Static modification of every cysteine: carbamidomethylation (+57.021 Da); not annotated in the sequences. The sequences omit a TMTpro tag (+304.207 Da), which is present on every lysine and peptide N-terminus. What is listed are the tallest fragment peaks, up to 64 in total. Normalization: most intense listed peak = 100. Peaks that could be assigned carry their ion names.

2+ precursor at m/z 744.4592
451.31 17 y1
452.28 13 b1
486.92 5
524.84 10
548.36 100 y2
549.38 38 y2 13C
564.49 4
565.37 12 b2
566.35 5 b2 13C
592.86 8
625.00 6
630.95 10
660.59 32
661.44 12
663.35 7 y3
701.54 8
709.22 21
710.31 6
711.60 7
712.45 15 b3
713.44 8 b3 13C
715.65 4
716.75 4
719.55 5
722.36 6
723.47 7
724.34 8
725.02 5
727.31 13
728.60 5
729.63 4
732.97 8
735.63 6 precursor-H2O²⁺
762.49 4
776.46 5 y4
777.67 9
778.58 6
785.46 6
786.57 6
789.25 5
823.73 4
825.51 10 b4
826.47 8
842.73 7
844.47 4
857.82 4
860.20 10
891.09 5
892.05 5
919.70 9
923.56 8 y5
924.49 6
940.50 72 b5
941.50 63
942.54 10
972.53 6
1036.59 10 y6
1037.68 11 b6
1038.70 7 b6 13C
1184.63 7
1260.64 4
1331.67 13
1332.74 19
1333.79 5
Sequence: FIFIDPK - 0.99
Modified residues: only the fixed ones | Theoretical neutral mass: 1486.9045 Da | Error: -0.4 ppm | Explained intensity: 45% | Backbone bonds with an ion: 6 of 6 | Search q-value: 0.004 | From protein: Alpha-2-macroglobulin-like protein 1 (A2ML1, A8K2U0) | Species: Homo sapiens | Residues whose order the peaks leave open: none

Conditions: Taxon: Homo sapiens. Protease: trypsin. The instrument was Orbitrap Eclipse, and the fragmentation method was CID. Expect fragment mass errors of up to 0.5 m/z.